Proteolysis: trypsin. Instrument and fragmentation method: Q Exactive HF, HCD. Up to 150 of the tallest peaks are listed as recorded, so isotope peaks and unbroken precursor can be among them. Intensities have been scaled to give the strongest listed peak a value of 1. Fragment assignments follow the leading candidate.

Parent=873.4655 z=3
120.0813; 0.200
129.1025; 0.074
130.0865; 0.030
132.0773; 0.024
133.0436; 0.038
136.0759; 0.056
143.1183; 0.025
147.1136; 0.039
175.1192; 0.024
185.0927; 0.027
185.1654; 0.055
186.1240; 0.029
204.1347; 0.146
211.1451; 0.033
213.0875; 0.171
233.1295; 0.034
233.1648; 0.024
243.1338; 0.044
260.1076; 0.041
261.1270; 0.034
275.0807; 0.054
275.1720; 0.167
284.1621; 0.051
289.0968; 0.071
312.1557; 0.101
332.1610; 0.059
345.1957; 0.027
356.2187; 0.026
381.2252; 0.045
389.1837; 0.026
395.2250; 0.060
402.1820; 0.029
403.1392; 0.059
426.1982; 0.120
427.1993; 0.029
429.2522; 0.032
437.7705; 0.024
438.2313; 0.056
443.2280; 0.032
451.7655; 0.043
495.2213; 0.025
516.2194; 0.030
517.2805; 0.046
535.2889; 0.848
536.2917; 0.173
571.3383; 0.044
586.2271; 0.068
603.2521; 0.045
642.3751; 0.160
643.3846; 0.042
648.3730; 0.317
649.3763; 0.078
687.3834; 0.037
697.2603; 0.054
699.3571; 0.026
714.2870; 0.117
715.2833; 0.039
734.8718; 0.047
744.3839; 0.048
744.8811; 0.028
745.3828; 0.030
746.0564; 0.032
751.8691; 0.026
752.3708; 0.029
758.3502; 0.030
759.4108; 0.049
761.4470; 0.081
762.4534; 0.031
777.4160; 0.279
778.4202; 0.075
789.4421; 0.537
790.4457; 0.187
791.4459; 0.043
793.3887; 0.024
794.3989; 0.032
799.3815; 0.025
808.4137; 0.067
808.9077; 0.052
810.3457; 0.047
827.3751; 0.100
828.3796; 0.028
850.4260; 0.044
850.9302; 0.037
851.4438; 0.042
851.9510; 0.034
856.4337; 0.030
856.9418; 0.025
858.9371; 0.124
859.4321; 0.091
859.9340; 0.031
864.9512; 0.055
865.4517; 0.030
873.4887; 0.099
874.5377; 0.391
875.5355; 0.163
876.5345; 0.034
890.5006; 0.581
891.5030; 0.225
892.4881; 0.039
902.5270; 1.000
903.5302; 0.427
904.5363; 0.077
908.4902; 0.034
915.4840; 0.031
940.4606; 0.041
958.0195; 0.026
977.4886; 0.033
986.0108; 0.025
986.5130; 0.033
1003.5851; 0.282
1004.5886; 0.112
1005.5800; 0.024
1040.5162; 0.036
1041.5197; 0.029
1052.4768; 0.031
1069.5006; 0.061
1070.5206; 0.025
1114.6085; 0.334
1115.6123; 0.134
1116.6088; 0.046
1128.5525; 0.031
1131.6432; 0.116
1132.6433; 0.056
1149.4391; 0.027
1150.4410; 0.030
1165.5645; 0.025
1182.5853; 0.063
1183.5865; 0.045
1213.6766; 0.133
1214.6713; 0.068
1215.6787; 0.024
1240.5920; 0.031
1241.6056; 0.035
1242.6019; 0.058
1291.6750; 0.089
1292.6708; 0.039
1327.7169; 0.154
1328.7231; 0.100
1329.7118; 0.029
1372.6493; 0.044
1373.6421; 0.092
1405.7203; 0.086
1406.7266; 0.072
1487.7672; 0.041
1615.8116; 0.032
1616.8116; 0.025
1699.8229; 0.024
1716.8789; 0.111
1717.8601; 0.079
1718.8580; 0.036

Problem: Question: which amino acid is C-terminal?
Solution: Lysine, i.e. K.

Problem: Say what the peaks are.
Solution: 120.0813 is F immonium, 129.1025 is y1-H2O, 130.0865 is y1-NH3, 133.0436 is C(cam) immonium, 136.0759 is Y immonium, 147.1136 is y1, 185.0927 is internal-PD-CO, 186.1240 is y2-H2O, 204.1347 is y2, 211.1451 is internal-PL, 213.0875 is internal-PD, 243.1338 is internal-LE, 275.0807 is internal-NC(cam), 275.1720 is y3, 289.0968 is internal-C(cam)Q, 312.1557 is internal-PDV, 332.1610 is internal-PYA, 356.2187 is internal-ILE, 389.1837 is internal-PYAG, 395.2250 is b7++, 402.1820 is internal-C(cam)QI, 403.1392 is internal-NC(cam)Q, 426.1982 is internal-PDVN, 427.1993 is internal-PDVN isotope, 429.2522 is internal-FPLA, 438.2313 is y4, 451.7655 is b8++, 535.2889 is y5, 536.2917 is y5 isotope, 571.3383 is b5, 586.2271 is internal-PDVNC(cam), 642.3751 is b6, 648.3730 is y6, 649.3763 is y6 isotope, 714.2870 is internal-PDVNC(cam)Q, 744.3839 is b13++, 744.8811 is b13++ isotope, 745.3828 is b13++ 2nd isotope, 759.4108 is y7-H2O, 761.4470 is a7, 762.4534 is a7 isotope, 777.4160 is y7, 778.4202 is y7 isotope, 789.4421 is b7, 790.4457 is b7 isotope, 791.4459 is b7 2nd isotope, 808.4137 is b14++, 850.4260 is y15-NH3++, 850.9302 is y15-NH3++ isotope, 856.4337 is b15-NH3++, 856.9418 is b15-NH3++ isotope, 858.9371 is y15++, 859.4321 is y15++ isotope, 859.9340 is y15++ 2nd isotope, 864.9512 is b15++, 865.4517 is b15++ isotope, 874.5377 is a8, 875.5355 is a8 isotope, 876.5345 is a8 2nd isotope, 890.5006 is y8, 891.5030 is y8 isotope, 902.5270 is b8, 903.5302 is b8 isotope, 904.5363 is b8 2nd isotope, 915.4840 is y16++, 986.0108 is b17++, 986.5130 is b17++ isotope, 1003.5851 is y9, 1004.5886 is y9 isotope, 1114.6085 is b10, 1115.6123 is b10 isotope, 1116.6088 is b10 2nd isotope, 1131.6432 is y10, 1132.6433 is y10 isotope, 1213.6766 is b11, 1214.6713 is b11 isotope, 1215.6787 is b11 2nd isotope, 1291.6750 is y11, 1292.6708 is y11 isotope, 1327.7169 is b12, 1328.7231 is b12 isotope, 1405.7203 is y12, 1406.7266 is y12 isotope, 1615.8116 is b14, 1616.8116 is b14 isotope, 1716.8789 is y15

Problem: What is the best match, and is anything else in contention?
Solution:
1) GRFPLAFIPDVNC(cam)QILELPYAGK	confident

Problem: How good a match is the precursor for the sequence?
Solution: Taking 873.4648 as the calculated m/z, the error equals +0.8 ppm.

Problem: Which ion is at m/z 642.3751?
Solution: At m/z 642.3751 the ion is b6, which denotes the first 6 residues (GRFPLA), charge 1+.

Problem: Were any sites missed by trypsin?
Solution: The number of missed sites is 1: after R2.

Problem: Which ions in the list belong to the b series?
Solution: b5, b6, b7, b8, b10, b11, b12, b13, b14, b15 and b17.